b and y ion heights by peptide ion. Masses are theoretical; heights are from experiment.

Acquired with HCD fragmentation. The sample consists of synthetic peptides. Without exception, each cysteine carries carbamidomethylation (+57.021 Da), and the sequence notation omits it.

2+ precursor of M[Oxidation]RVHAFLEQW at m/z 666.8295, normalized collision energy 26
205.097 [23] y1;
304.144 [2] b2;
306.158 [7] b5^2+;
333.156 [23] y2;
379.692 [13] b6^2+;
403.212 [5] b3;
436.234 [17] b7^2+;
462.198 [5] y3;
500.755 [40] b8^2+;
540.271 [16] b4;
564.785 [100] b9^2+;
575.282 [5] y4;
611.308 [17] b5;
722.351 [4] y5;
758.377 [21] b6;
871.461 [27] b7;
930.447 [3] y7;
1000.503 [49] b8;
1128.562 [11] b9

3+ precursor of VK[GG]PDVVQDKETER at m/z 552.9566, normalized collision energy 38
175.119 [39] y1;
304.162 [4] y2;
331.677 [3] y5^2+;
342.214 [16] b2;
389.190 [7] y6^2+;
405.209 [29] y3;
453.220 [5] y7^2+;
502.754 [18] y8^2+;
534.252 [40] y4;
552.288 [32] y9^2+;
554.293 [11] b4;
609.802 [22] y10^2+;
653.362 [10] b5;
658.328 [100] y11^2+;
662.347 [67] y5;
752.430 [3] b6;
777.374 [72] y6;
779.397 [7] y12^2+;
905.432 [94] y7;
1004.501 [67] y8;
1103.569 [17] y9;
1218.596 [21] y10;
1315.649 [4] y11

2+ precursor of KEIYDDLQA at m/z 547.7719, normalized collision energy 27
218.114 [12] y2;
258.145 [4] b2;
331.198 [12] y3;
371.229 [12] b3;
439.219 [4] b7^2+;
534.292 [12] b4;
649.319 [12] b5;
764.346 [100] b6;
877.430 [64] b7;
1005.489 [8] b8

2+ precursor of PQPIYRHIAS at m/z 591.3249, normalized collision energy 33
226.119 [43] b2;
446.743 [3] b7^2+;
478.769 [11] y8^2+;
583.331 [2] y5;
746.394 [7] y6;
859.478 [3] y7;
892.479 [2] b7;
956.531 [100] y8;
1084.590 [1] y9

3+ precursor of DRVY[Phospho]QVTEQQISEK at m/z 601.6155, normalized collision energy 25
147.113 [10] y1;
276.155 [7] y2;
307.620 [3] b4^2+;
363.187 [43] y3;
366.698 [2] y6^2+;
371.204 [9] b3;
371.650 [35] b5^2+;
421.184 [11] b6^2+;
431.219 [7] y7^2+;
471.708 [59] b7^2+;
476.271 [22] y4;
481.743 [36] y8^2+;
531.277 [2] y9^2+;
536.229 [8] b8^2+;
600.258 [8] b9^2+;
604.330 [26] y5;
614.233 [33] b4;
664.288 [15] b10^2+;
720.830 [8] b11^2+;
732.389 [63] y6;
742.292 [100] b5;
841.360 [81] b6;
844.406 [4] y13^2+;
861.431 [81] y7;
942.408 [19] b7;
962.479 [75] y8;
1061.547 [4] y9;
1071.451 [15] b8

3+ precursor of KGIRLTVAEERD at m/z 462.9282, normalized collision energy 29
134.045 [2] y1;
290.146 [2] y2;
310.138 [2] y5^2+;
335.224 [3] b6^2+;
384.758 [3] b7^2+;
419.188 [10] y3;
420.277 [1] b8^2+;
484.798 [2] b9^2+;
544.788 [2] y9^2+;
548.231 [10] y4;
601.330 [7] y10^2+;
619.268 [20] y5;
629.841 [100] y11^2+;
669.441 [1] b6;
718.337 [4] y6;
768.509 [1] b7;
819.384 [1] y7

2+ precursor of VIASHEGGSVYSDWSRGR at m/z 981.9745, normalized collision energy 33
175.119 [23] y1;
213.160 [23] b2;
232.140 [16] y2;
284.197 [6] b3;
388.242 [3] y3;
508.288 [19] b5;
637.330 [32] b6;
661.353 [100] y5;
663.813 [23] y12^2+;
694.352 [10] b7;
728.334 [6] y13^2+;
751.373 [6] b8;
776.380 [6] y6;
788.357 [19] b15^2+;
796.864 [26] y14^2+;
838.405 [10] b9;
840.380 [19] y15^2+;
863.412 [3] y7;
875.898 [35] y16^2+;
894.919 [3] b17^2+;
932.440 [16] y17^2+;
937.474 [13] b10;
1026.475 [6] y8;
1100.537 [6] b11;
1302.596 [35] b13;
1326.619 [23] y12;
1455.661 [10] y13;
1575.707 [6] b15;
1731.808 [3] b16